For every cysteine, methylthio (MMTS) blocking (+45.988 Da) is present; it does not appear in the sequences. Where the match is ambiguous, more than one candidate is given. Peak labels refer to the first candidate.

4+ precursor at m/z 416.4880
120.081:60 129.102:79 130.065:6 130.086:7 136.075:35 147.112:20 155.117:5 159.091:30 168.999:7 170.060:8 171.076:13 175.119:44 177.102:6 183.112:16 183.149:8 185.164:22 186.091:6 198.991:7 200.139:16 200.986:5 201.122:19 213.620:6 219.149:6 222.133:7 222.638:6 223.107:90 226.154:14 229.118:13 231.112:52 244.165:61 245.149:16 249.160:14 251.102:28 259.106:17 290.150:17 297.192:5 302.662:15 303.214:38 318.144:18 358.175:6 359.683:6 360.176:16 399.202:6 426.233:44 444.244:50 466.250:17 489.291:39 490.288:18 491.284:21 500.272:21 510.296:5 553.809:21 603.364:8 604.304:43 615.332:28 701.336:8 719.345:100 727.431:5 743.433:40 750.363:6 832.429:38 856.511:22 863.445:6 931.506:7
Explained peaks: y1 +K (147.112), y2 +P (244.165), y5 +EEL (615.332), y6 +K (743.433), y7 +I (856.511), y8^2 +Y (510.296), y9^2 +S (553.809), b4 (444.244), y1-H2O (129.102), y1-NH3 (130.086), y2-H2O (226.154), b4-H2O (426.233), b4-H2O^2 (213.620), IKEE internal (500.272), immonium Y (136.075)
Proposed peptides:
1. KVDTISYIKEELPK (99%)
Calculated monoisotopic mass: 1661.9240 Da | Error: -0.7 ppm | Share of listed intensity explained: 32% | Bond coverage: 8 of 13 | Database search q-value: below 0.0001 | Taxon: Saccharomyces cerevisiae | Measured neutral mass: 1661.923 Da | Residues whose order the peaks leave open: K1-T4, E10-L12

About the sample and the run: The sample material stems from Saccharomyces cerevisiae. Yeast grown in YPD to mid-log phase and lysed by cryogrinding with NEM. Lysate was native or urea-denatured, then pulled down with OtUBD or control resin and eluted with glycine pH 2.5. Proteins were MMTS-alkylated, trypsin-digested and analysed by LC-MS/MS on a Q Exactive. Recorded for this sample: material: whole cell lysate, affinity pulldown eluate; medium: YPD; time: mid-exponential phase. The protease used was trypsin. Acquired on Q Exactive.